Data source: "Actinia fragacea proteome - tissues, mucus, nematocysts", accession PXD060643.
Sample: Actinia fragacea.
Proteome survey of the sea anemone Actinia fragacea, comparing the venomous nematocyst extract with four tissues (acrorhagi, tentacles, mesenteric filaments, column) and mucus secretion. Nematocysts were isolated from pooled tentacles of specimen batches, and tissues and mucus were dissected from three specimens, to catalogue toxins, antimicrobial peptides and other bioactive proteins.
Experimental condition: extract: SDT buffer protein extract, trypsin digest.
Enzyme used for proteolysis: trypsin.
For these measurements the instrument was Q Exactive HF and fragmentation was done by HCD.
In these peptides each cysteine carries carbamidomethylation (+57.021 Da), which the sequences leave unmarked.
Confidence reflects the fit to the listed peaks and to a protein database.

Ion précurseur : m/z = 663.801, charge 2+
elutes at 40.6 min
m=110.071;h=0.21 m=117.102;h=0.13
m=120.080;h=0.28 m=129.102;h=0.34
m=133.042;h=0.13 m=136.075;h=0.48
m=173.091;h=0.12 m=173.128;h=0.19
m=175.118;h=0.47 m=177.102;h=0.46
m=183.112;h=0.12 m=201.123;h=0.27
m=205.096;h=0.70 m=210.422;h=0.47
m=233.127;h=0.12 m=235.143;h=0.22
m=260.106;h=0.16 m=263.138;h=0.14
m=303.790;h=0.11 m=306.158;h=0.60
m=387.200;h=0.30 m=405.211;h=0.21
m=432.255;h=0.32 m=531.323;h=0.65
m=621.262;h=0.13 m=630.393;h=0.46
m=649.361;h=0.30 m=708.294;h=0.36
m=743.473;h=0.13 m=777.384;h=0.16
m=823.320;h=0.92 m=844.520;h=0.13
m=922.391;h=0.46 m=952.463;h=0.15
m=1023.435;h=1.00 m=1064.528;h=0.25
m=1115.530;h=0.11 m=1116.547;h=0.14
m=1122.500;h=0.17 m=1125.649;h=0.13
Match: GFVTVDSAEDMR (confident)
Elemental formula: C55H87N15O21S; Calculated monoisotopic mass: 1325.5922 Da; Share of listed intensity explained: 54%; Cleavages seen: 8 of 11; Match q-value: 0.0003; Cleavage: one end was not made by the enzyme; Stretches of unproven order: G1-F2, A8-D10
Fragment ions:
y(9)	1023.435
y(7)	823.320
b(2)	205.096
y(2)	306.158
y(1)	175.118
a(2)	177.102
y(8)	922.391
y(6)	708.294
b(4)-H2O	387.200
immonium F	120.080
VT internal	201.123
b(4)	405.211
VT-CO internal	173.128
y(10)	1122.500
y(5)	621.262
VT-H2O internal	183.112